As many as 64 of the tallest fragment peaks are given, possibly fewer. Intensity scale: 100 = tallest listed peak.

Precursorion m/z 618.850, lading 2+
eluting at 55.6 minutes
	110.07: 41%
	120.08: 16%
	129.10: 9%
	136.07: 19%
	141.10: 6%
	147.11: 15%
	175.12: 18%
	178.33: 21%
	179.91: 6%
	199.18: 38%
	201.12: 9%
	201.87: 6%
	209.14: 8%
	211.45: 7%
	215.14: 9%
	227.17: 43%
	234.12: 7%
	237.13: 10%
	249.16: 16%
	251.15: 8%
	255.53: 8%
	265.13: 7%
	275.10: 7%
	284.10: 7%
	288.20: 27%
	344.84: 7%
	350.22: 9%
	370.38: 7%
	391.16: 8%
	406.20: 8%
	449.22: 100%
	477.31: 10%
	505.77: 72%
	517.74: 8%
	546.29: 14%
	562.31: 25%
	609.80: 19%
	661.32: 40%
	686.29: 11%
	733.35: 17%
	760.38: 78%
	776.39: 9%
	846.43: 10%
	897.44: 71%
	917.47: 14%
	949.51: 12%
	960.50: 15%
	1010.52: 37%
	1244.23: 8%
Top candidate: LLIHVDEELR (0.65); LLLHVDEELR (0.35)
Leucine and isoleucine cannot be told apart here.
Observed mass: 1235.685 Da
Assignments for the leading candidate: 449.22 (y(7)^2); 760.38 (y(6)); 505.77 (y(8)^2); 897.44 (y(7)); 227.17 (b(2)); 110.07 (H immonium); 661.32 (y(5)); 199.18 (a(2)); 1010.52 (y(8)); 288.20 (y(2)); 562.31 (y(9)^2); 175.12 (y(1)); 546.29 (y(4)); 949.51 (b(8)); 477.31 (b(4)); 237.13 (internal HV); 350.22 (internal IHV); 251.15 (internal IH)

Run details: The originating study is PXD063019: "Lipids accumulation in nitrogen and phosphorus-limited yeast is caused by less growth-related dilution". The study's record names Yarrowia lipolytica and Rhodotorula toruloides. Conditions of this sample: strain: IFO0880; material: cells; method: label-free data-dependent acquisition, Orbitrap Fusion Lumos. The proteins were cleaved with trypsin. The method of fragmentation was HCD.